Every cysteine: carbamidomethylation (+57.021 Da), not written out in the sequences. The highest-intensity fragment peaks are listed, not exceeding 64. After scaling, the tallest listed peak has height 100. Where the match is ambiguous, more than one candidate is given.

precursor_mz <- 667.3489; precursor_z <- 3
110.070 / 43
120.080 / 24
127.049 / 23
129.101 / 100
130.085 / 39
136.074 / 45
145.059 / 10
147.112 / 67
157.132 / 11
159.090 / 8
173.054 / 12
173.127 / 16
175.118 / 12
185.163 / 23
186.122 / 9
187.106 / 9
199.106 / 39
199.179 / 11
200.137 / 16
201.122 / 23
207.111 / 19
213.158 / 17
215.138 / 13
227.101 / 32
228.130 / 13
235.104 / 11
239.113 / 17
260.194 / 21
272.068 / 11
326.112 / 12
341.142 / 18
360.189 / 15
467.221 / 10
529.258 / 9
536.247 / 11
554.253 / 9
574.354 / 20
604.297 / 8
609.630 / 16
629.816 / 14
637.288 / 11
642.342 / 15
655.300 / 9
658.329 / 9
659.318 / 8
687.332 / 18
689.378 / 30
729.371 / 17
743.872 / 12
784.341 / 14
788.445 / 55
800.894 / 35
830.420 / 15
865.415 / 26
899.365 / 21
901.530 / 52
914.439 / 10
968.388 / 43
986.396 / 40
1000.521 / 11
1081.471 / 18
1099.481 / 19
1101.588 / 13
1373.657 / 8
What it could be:
#1 HTVESTEDSIIVDGKEIK: 90%
Mods: none; Error: +6.9 ppm; Matched intensity: 56%; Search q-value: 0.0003; Order taken from the database: H1-T2, V3-E4, G14-E16
Marked peaks:
ion	m/z
immonium H	110.070
y1-H2O	129.101
y1-NH3	130.085
int. DG-CO	145.059
y1	147.112
int. DG	173.054
int. TV-CO	173.127
int. IV-CO	185.163
int. GK	186.122
int. TV	201.122
int. IV	213.158
b2	239.113
y2	260.194
b4	467.221
b5-H2O	536.247
b5	554.253
y5	574.354
b6-H2O	637.288
b6	655.300
y6	689.378
b7	784.341
y7	788.445
b8	899.365
y8	901.530
b9-H2O	968.388
b9	986.396
b10-H2O	1081.471
b10	1099.481

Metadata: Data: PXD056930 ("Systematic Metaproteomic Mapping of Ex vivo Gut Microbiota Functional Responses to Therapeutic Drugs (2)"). The sample: organism: human gut metagenome; material: feces (ex vivo cultured gut microbiota). Cleavage enzyme: trypsin. Run on Orbitrap Exploris 480, fragmented with HCD.